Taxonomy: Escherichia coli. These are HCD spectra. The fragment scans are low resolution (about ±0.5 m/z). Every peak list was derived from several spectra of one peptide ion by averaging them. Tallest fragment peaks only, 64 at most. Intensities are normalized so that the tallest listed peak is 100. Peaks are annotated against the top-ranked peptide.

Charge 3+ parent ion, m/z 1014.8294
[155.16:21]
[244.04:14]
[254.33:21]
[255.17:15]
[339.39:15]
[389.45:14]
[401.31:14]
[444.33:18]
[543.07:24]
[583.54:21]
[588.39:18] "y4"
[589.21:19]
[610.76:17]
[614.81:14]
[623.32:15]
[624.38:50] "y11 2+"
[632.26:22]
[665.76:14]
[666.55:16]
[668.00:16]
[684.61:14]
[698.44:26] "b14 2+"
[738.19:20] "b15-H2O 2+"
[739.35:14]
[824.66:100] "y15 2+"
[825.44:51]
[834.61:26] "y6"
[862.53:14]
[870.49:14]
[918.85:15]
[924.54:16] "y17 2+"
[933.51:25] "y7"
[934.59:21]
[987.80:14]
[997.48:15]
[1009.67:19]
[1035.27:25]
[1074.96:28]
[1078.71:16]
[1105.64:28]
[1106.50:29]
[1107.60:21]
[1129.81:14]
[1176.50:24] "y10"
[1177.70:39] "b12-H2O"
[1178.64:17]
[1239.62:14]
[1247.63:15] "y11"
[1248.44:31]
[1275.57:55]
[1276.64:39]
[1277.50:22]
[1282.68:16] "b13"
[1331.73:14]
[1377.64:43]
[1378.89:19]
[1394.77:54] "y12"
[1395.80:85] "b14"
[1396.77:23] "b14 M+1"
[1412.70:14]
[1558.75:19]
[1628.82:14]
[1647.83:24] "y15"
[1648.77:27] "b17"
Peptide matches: {"VQSGIHGN[Deamidated]ATQTSIPGVFAAGDVMDHIYR": "90%"}
PTMs: deamidation on N8 | Elemental formula: C132H204N38O43S | Calculated mass: 3041.4665 Da | Share of listed intensity explained: 38% | Taxon: Escherichia coli | Stretches of unproven order: V1-T12, P15-V17, A20-D22, M24-D25, H26-R29